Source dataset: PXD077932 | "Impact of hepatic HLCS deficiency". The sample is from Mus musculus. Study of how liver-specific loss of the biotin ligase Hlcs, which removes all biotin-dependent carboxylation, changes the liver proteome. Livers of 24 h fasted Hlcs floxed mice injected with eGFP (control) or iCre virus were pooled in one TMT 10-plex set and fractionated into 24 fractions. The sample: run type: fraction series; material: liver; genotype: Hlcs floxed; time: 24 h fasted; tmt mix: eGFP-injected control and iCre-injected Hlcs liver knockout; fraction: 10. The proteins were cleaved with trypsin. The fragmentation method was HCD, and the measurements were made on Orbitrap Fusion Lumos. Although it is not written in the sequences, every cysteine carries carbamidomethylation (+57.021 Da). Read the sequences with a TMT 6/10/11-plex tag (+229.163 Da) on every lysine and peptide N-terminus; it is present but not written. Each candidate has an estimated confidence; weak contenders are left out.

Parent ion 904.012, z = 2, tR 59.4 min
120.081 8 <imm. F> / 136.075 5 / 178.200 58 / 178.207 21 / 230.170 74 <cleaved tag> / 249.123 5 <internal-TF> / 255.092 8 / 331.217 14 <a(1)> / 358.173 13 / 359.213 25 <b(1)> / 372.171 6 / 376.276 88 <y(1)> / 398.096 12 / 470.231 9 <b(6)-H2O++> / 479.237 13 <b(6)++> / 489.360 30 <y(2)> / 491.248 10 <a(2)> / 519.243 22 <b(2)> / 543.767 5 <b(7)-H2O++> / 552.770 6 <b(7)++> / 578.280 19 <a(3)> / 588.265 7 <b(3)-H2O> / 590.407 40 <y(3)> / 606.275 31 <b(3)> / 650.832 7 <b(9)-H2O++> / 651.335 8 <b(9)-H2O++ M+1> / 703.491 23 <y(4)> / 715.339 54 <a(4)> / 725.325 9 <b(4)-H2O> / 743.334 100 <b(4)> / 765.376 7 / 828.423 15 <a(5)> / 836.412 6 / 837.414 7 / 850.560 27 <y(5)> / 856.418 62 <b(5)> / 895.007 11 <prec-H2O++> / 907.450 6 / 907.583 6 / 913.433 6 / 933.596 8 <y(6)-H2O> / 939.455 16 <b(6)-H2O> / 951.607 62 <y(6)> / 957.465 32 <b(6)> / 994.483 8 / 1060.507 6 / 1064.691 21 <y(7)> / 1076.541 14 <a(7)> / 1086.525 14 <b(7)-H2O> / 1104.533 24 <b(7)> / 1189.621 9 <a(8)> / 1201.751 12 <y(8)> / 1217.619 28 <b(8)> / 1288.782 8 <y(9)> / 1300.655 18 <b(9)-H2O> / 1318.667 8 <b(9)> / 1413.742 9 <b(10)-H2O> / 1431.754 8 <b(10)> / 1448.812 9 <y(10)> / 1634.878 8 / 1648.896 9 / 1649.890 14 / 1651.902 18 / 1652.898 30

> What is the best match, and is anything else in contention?
ECSHITFLTIK, 0.99

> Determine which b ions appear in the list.
b1, b2, b3, b4, b5, b6, b7, b8, b9 and b10.

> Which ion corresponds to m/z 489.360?
The peak at m/z 489.360 is the ion y(2), which here means the last 2 residues (IK), charge 1+.